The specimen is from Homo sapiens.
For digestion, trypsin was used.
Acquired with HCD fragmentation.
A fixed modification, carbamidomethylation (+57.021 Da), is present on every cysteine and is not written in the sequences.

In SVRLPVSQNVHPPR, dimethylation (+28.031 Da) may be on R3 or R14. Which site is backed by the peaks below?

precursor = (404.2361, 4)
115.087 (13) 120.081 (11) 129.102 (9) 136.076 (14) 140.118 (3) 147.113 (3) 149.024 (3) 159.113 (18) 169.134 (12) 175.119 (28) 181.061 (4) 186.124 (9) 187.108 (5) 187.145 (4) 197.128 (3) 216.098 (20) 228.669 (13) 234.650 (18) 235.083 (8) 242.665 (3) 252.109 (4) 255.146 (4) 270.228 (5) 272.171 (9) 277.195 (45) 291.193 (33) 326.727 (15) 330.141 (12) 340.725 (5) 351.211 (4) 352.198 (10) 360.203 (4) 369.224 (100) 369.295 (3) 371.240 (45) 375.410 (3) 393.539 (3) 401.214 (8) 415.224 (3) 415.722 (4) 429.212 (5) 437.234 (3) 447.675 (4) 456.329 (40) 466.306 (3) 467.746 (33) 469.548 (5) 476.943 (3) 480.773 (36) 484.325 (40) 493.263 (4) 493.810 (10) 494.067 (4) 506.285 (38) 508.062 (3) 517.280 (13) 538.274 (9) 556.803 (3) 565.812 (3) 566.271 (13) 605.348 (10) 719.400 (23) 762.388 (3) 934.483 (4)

The modification sits at R3, so the peptide is SVR(+28.03)LPVSQNVHPPR. y3 at 369.224, b3 at 371.240 and b4 at 484.325 can be matched with the modification on R3, but not with it on R14.

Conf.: 90%
Fragment assignments:
  175.119 y1
  272.171 y2
  369.224 y3
  506.285 y4
  605.348 y5
  719.400 y6
  360.203 y6^2
  934.483 y8
  467.746 y8^2
  517.280 y9^2
  565.812 y10^2
  187.108 b2
  371.240 b3
  186.124 b3^2
  484.325 b4
  242.665 b4^2
  291.193 b5^2
  340.725 b6^2
  255.146 y2-NH3
  351.211 y3-H2O
  352.198 y3-NH3
  415.722 y7-NH3^2
  556.803 y10-H2O^2
  159.113 a2
  456.329 a4
  169.134 int(PV-CO)
  197.128 int(PV)
  216.098 int(SQ)
  330.141 int(SQN)
  429.212 int(VSQN)